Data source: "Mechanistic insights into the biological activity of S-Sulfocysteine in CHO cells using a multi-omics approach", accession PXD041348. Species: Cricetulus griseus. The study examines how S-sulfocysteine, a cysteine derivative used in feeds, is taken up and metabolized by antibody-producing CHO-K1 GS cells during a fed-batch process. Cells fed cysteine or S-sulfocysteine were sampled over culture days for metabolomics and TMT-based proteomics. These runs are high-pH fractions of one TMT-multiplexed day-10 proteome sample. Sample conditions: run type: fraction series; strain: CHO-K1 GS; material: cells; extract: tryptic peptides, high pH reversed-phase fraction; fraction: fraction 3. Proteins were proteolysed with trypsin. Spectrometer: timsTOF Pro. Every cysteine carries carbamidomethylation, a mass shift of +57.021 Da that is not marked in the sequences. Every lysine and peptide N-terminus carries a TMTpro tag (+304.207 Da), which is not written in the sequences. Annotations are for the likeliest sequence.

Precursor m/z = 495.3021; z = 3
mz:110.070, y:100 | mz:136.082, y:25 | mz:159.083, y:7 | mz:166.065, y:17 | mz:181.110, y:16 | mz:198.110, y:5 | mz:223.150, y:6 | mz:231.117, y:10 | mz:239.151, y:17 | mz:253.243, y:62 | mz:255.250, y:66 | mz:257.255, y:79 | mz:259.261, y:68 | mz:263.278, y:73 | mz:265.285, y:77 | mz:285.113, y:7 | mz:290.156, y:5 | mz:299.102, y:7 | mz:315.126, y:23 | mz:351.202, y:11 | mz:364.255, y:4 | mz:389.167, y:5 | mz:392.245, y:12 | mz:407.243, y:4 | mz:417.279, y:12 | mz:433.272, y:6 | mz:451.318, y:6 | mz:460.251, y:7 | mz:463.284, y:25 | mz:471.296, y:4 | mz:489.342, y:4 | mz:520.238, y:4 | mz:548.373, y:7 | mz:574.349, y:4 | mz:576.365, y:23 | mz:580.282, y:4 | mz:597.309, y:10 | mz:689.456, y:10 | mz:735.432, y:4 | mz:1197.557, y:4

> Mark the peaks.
{"460.251": "y4", "597.309": "y5 +H", "392.245": "b1 +S", "463.284": "b2 +A", "576.365": "b3 +L", "689.456": "b4 +L", "580.282": "y5-NH3", "290.156": "y5-H2O++", "364.255": "a1", "548.373": "a3", "110.070": "Imm-H"}

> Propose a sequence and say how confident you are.
* SALLVVHAVDR - 99%

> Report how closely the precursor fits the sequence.
The m/z calculates to 495.3020, so the error is +0.1 ppm.

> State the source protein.
phosphatidylinositol-3,5-bisphosphate 3-phosphatase (H671_1g3545, A0A061IGH4), residues 443 to 453; the same sequence is also encoded elsewhere (other genes: 1).